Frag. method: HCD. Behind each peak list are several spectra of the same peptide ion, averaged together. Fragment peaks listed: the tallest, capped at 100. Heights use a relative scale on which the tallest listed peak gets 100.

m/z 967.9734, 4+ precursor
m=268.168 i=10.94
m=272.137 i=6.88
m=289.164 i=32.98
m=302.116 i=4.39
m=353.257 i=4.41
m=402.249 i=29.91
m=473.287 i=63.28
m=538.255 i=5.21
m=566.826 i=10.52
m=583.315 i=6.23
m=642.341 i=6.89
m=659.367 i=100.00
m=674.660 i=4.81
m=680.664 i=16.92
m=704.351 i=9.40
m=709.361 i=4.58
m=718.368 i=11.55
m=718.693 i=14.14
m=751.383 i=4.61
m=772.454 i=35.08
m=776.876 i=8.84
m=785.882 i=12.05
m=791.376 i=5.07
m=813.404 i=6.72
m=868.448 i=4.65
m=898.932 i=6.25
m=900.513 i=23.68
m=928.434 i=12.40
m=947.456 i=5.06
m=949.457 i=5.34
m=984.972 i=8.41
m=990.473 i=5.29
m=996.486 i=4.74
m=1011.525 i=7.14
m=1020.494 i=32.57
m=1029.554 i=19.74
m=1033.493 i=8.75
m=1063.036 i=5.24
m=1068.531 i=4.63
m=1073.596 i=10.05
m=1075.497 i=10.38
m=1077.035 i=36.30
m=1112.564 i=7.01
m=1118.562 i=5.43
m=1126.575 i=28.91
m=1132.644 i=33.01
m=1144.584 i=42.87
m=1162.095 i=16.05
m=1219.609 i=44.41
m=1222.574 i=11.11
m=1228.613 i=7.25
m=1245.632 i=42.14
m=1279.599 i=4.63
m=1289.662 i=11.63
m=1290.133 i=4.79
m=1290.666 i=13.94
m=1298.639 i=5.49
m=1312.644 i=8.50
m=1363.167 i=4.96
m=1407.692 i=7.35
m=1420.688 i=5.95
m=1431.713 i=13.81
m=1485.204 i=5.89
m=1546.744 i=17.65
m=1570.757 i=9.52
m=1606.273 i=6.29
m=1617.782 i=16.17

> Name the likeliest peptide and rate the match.
1. DGAYVREHFFGKYPETAALVADWTDEQIWALNR: 0.99

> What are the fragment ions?
272.137 y2-NH3, 289.164 y2, 302.116 internal DW, 402.249 y3, 473.287 y4, 538.255 b9²⁺, 583.315 internal PETAAL, 642.341 y5-NH3, 659.367 y5, 680.664 b18³⁺, 704.351 b12²⁺, 751.383 b20³⁺, 772.454 y6, 776.876 b13-H2O²⁺, 785.882 b13²⁺, 791.376 b7, 813.404 b22³⁺, 898.932 b15²⁺, 900.513 y7, 928.434 b8, 947.456 b25³⁺, 949.457 b16²⁺, 984.972 b17²⁺, 990.473 b26³⁺, 1020.494 b18²⁺, 1029.554 y8, 1068.531 b19-NH3²⁺, 1075.497 b9, 1077.035 b19²⁺, 1126.575 b20²⁺, 1144.584 y9, 1162.095 b21²⁺, 1219.609 b22²⁺, 1222.574 b10, 1228.613 y10-NH3, 1245.632 y10, 1279.599 b11, 1312.644 b23²⁺, 1363.167 b24²⁺, 1407.692 b12, 1420.688 b25²⁺, 1431.713 y11, 1485.204 b26²⁺, 1546.744 y12, 1570.757 b13, 1617.782 y13